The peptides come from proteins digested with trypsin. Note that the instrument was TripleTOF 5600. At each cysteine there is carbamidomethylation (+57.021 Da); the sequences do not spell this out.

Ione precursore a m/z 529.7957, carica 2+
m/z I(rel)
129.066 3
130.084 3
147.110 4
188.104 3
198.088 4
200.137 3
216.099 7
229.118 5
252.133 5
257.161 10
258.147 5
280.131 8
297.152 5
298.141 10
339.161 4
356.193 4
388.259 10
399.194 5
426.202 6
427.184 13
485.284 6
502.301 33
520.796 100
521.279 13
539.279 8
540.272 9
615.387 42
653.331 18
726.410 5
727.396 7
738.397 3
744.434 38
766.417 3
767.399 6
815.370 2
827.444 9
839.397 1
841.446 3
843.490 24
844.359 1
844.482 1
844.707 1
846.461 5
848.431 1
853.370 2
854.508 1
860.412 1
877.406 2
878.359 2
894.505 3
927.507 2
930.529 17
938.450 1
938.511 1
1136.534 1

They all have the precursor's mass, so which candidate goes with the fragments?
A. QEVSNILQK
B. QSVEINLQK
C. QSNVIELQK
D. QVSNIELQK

B (QSVEINLQK).

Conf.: 99%
Annotated peaks:
  130.084 y1-NH3
  188.104 a2
  198.088 b2-H2O
  216.099 b2
  229.118 internal VE
  257.161 y2-H2O
  258.147 y2-NH3
  297.152 b3-H2O
  298.141 b3-NH3
  356.193 internal NLQ
  388.259 y3
  426.202 b4-H2O
  427.184 b4-NH3
  502.301 y4
  520.796 precursor-H2O(2+)
  521.279 precursor-NH3(2+)
  539.279 b5-H2O
  540.272 b5-NH3
  615.387 y5
  653.331 b6-H2O
  726.410 y6-H2O
  727.396 y6-NH3
  744.434 y6
  766.417 b7-H2O
  767.399 b7-NH3
  843.490 y7
  930.529 y8